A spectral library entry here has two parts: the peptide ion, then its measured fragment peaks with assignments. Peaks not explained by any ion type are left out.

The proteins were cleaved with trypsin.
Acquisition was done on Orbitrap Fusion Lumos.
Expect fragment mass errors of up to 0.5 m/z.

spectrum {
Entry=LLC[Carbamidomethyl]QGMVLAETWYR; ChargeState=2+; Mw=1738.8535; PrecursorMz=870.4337
                  mz    RelativeIntensity           annotation
--------------------------------------------------------------
               387.3                    9                  b_3
               524.4                    7                  y_3
               625.4                   20                  y_4
               626.5                    6              y_4 13C
               685.5                    7              b_6-H2O
               754.4                   22                  y_5
               825.4                   34                  y_6
               938.6                   66                  y_7
              1037.6                   42                  y_8
              1168.6                   28                  y_9
              1225.6                  100                 y_10
              1353.7                   46                 y_11
              1496.7                    6             y_12-NH3
              1513.9                   26                 y_12
}
Posterior probability: 0.99

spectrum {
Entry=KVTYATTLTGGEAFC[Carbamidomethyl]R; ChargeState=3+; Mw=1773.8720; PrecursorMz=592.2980
                  mz    RelativeIntensity           annotation
--------------------------------------------------------------
               329.3                    6                  b_3
               335.3                    6                  y_2
               449.4                    6                y_8++
               482.3                   24                  y_3
               490.5                    7                b_9++
               553.3                   39                  y_4
               563.4                    8                  b_5
               586.6                   16     precursor-H2O+++
               633.5                    7           y_12-H2O++
               646.4                   13              b_6-H2O
               664.4                    9                  b_6
               682.4                   15                  y_5
               739.4                   35                  y_6
               747.5                   30              b_7-H2O
               765.5                   42                  b_7
               778.4                    5              y_7-H2O
               796.4                  100                  y_7
               860.5                   11              b_8-H2O
               878.5                   29                  b_8
               897.4                   74                  y_8
               979.6                    8                  b_9
               992.6                    6              y_9-H2O
              1010.5                    7                  y_9
              1093.6                    9                 b_11
}
Posterior probability: 0.99

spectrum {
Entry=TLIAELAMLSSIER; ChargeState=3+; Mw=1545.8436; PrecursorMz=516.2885
                  mz    RelativeIntensity           annotation
--------------------------------------------------------------
               175.0                    6                  y_1
               187.1                   15                  a_2
               215.2                    9                  b_2
               409.3                    4            y_7-H2O++
               417.2                   11                  y_3
               504.3                   24                  y_4
               528.3                    7                  b_5
               591.4                  100                  y_5
               623.4                    7              b_6-H2O
               641.4                   12                  b_6
               686.4                    6              y_6-H2O
               694.5                   15              b_7-H2O
               704.4                   50                  y_6
               712.4                   29                  b_7
               817.5                    5              y_7-H2O
               825.5                    5              b_8-H2O
               835.4                   30                  y_7
               843.6                    6                  b_8
               906.5                   15                  y_8
              1019.7                    6                  y_9
}
Posterior probability: 0.99